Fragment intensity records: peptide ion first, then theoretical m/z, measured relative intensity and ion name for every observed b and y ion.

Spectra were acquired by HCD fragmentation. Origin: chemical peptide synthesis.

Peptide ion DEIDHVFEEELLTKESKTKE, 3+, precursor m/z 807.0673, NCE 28
148.060 18 y1
245.077 100 b2
276.155 54 y2
358.161 16 b3
377.203 45 y3
425.237 30 y7^2
473.188 11 b4
475.761 48 y8^2
505.298 11 y4
532.303 25 y9^2
557.738 16 b9^2
588.845 46 y10^2
592.330 39 y5
610.247 54 b5
622.259 43 b10^2
653.367 16 y11^2
678.801 16 b11^2
709.315 61 b6
717.888 9 y12^2
721.373 64 y6
782.409 21 y13^2
785.867 14 b13^2
849.468 55 y7
855.943 82 y14^2
905.478 55 y15^2
914.436 20 b15^2
950.515 93 y8
974.007 43 y16^2
985.426 27 b8
1022.000 20 b17^2
1031.521 64 y17^2
1063.599 32 y9
1072.523 16 b18^2
1088.063 16 y18^2
1114.469 32 b9
1176.683 7 y10
1243.511 55 b10
1356.595 25 b11

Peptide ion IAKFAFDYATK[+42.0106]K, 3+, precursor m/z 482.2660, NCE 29
147.113 9 y1
185.128 12 b2
209.637 1 y3^2
245.155 4 y4^2
313.223 4 b3
317.218 33 y2
326.687 10 y5^2
339.702 2 b6^2
397.216 10 b7^2
418.266 81 y3
460.292 9 b4
489.303 100 y4
531.329 14 b5
630.835 25 y10^2
649.843 3 b11^2
652.366 50 y5
666.353 36 y11^2
678.397 7 b6
767.393 32 y6
793.424 38 b7
914.462 14 y7
956.488 5 b8
985.499 16 y8
1132.567 23 y9

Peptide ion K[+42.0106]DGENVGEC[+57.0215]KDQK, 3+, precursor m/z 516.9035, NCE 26
147.113 7 y1
275.171 46 y2
286.140 34 b2
339.666 7 y5^2
343.161 7 b3
371.672 3 b7^2
390.198 5 y3
432.698 13 y7^2
472.204 7 b4
482.232 6 y8^2
518.293 4 y4
539.253 12 y9^2
586.247 40 b5
603.775 4 y10^2
632.285 100 y11^2
637.770 84 b11^2
678.324 13 y5
685.315 11 b6
689.799 75 y12^2
701.799 4 b12^2
742.337 4 b7
807.367 7 y6
864.388 31 y7
871.379 4 b8
963.456 2 y8

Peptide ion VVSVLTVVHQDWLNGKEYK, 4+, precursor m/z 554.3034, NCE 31
147.113 20 y1
199.144 56 b2
286.176 11 b3
310.176 27 y2
369.693 3 y6^2
439.219 10 y3
506.256 2 y12^3
519.274 7 y8^2
539.279 4 y13^3
567.314 5 y4
572.962 6 y14^3
610.656 19 y15^3
624.335 11 y5
640.817 4 y10^2
643.679 4 y16^3
672.690 3 y17^3
705.713 3 y18^3
709.347 41 y11^2
738.378 29 y6
758.881 30 y12^2
808.415 24 y13^2
851.462 15 y7
858.939 73 y14^2
915.481 100 y15^2
965.015 8 y16^2
1008.531 6 y17^2
1037.542 10 y8
1152.568 9 y9
1280.627 12 y10
1417.686 10 y11

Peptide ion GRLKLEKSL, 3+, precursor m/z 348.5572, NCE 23
132.102 20 y1
214.130 20 b2
219.134 7 y2
228.158 7 b4^2
284.700 30 b5^2
295.181 23 y5^2
327.214 27 b3
347.229 17 y3
349.221 93 b6^2
413.269 100 b7^2
455.309 57 b4
456.785 53 b8^2
476.271 40 y4
568.393 7 b5
589.356 20 y5
697.436 30 b6

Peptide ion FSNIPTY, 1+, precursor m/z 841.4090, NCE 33
182.081 1 y1
235.108 7 b2
283.129 23 y2
349.151 67 b3
380.182 100 y3
462.235 9 b4
493.266 3 y4
559.287 2 b5

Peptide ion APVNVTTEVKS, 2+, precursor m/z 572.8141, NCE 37
106.050 2 y1
169.097 100 b2
234.145 73 y2
268.166 19 b3
333.213 26 y3
382.208 27 b4
462.256 9 y4
481.277 22 b5
537.295 14 y10^2
563.304 15 y5
582.325 5 b6
664.351 30 y6
683.372 3 b7
763.420 12 y7
812.415 8 b8
877.463 36 y8
911.483 2 b9
976.531 18 y9
1073.584 3 y10

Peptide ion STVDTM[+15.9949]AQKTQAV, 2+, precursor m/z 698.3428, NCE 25
118.086 13 y1
189.087 24 b2
189.123 43 y2
317.182 15 y3
403.182 23 b4
418.230 12 y4
497.255 7 y9^2
504.230 9 b5
540.255 18 b10^2
546.325 65 y5
554.769 10 y10^2
604.285 99 b11^2
639.803 100 b12^2
651.265 17 b6
674.383 27 y6
722.303 14 b7
745.420 43 y7
850.361 31 b8
892.456 23 y8
978.456 28 b9
993.503 31 y9
1079.504 41 b10
1108.530 63 y10
1207.562 46 b11

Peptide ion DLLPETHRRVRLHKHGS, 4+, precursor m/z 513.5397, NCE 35
106.050 1 y1
163.071 2 y2
229.118 22 b2
300.130 6 y3
495.287 4 y12^3
538.301 2 y13^3
541.978 6 b13^3
570.652 100 y14^3
584.676 2 b14^3
608.347 46 y15^3
609.341 6 b10^2
646.042 1 y16^3
649.370 1 b16^3

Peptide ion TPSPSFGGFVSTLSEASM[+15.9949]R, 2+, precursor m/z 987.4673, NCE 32
175.119 18 y1
199.108 93 b2
286.140 47 b3
322.154 5 y2
383.193 8 b4
409.186 22 y3
470.225 20 b5
480.223 22 y4
609.266 13 y5
617.293 16 b6
674.314 11 b7
696.298 46 y6
731.336 7 b8
752.859 6 y14^2
809.382 25 y7
844.901 94 y16^2
878.404 13 b9
888.417 22 y17^2
910.430 32 y8
936.943 25 y18^2
977.473 16 b10
997.462 100 y9
1064.505 3 b11
1096.530 57 y10
1243.599 24 y11
1300.620 37 y12
1357.642 76 y13
1494.711 3 b15
1504.710 26 y14
1591.742 20 y15
1688.795 24 y16
1775.827 15 y17

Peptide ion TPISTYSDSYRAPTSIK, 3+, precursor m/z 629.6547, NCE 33
147.113 16 y1
199.108 19 b2
260.197 5 y2
312.192 7 b3
347.229 2 y3
399.224 5 b4
511.785 12 y9^2
545.329 4 y5
612.815 5 y11^2
616.366 2 y6
694.346 15 y12^2
744.870 21 y13^2
770.868 4 b14^2
788.386 100 y14^2
844.928 29 y15^2
893.455 4 y16^2
1022.563 2 y9
1137.590 4 y10
1224.622 9 y11
1387.685 5 y12

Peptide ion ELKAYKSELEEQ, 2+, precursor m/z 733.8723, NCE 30
147.076 100 y1
243.134 13 b2
276.119 21 y2
371.229 6 b3
405.162 6 y3
442.266 18 b4
518.246 6 y4
596.316 5 b10^2
605.329 13 b5
612.809 34 y10^2
660.838 11 b11^2
669.351 12 y11^2
820.456 9 b7
862.415 16 y7
949.499 16 b8
1025.479 22 y8
1062.583 13 b9
1096.516 35 y9
1191.626 22 b10
1224.611 15 y10
1320.668 19 b11

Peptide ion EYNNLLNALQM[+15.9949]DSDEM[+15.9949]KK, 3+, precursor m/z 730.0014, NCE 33
147.113 35 y1
275.208 17 y2
293.113 28 b2
377.176 4 y6^2
407.156 6 b3
422.243 28 y3
508.207 6 y8^2
521.199 15 b4
551.286 37 y4
572.236 35 y9^2
628.779 54 y10^2
634.283 26 b5
664.297 59 y11^2
666.313 15 y5
721.319 89 y12^2
753.345 48 y6
777.861 100 y13^2
834.403 24 y14^2
868.372 52 y7
891.424 22 y15^2
932.447 11 b8
948.445 19 y16^2
1015.407 61 y8
1143.466 39 y9
1256.550 20 y10
1327.587 13 y11
1441.630 17 y12